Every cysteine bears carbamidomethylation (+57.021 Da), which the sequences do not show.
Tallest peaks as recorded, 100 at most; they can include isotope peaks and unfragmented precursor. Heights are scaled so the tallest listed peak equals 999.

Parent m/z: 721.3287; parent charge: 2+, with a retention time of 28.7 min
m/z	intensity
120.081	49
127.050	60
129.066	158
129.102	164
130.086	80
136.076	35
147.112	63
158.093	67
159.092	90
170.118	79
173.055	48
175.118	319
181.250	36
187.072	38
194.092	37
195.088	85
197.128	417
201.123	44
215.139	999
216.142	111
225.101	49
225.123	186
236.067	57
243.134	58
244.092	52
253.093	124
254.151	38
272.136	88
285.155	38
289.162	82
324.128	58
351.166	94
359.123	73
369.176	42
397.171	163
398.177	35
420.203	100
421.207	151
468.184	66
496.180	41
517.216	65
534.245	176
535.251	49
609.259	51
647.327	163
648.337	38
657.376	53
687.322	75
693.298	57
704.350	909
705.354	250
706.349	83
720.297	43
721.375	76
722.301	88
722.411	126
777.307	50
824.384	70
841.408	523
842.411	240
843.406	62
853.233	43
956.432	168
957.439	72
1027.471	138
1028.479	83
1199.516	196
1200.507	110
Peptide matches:
- EIGDADHGLNMNR [almost certain]
Chemical formula: C57H92N20O22S | Theoretical neutral mass: 1440.6416 Da | Matched intensity: 70% | Bond coverage: 10 of 12 | Taxon: Proteus mirabilis | Neutral mass: 1440.643 Da | Order not shown by the fragments: E1-I2, G3-D4
Ion assignments: y1-NH3 = 158.093, internal GD = 173.055, y1 = 175.118, internal DA = 187.072, internal HG = 195.088, a2 = 215.139, a2 isotope = 216.142, b2-H2O = 225.123, b2 = 243.134, internal GDA = 244.092, internal DH = 253.093, y2-NH3 = 272.136, internal GLN = 285.155, y2 = 289.162, internal ADH = 324.128, b4-H2O = 397.171, b4-H2O isotope = 398.177, y3 = 420.203, y7^2 = 421.207, y4-NH3 = 517.216, y4 = 534.245, y4 isotope = 535.251, y5 = 647.327, y6-NH3 = 687.322, y6 = 704.350, y6 isotope = 705.354, b8-H2O = 777.307, y7-NH3 = 824.384, y7 = 841.408, y7 isotope = 842.411, y8 = 956.432, y8 isotope = 957.439, y9 = 1027.471, y9 isotope = 1028.479, y11 = 1199.516

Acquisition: Species listed for the study: Candida albicans and Proteus mirabilis HI4320. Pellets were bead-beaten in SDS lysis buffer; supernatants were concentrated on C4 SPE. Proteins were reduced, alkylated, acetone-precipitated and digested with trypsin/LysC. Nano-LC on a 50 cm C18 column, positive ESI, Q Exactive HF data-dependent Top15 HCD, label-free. Sample conditions: strain: HI4320; medium: KBM cell culture medium; treatment: none (unconditioned medium); time: 5 h. Proteins were proteolysed with trypsin. Data were collected on Q Exactive HF.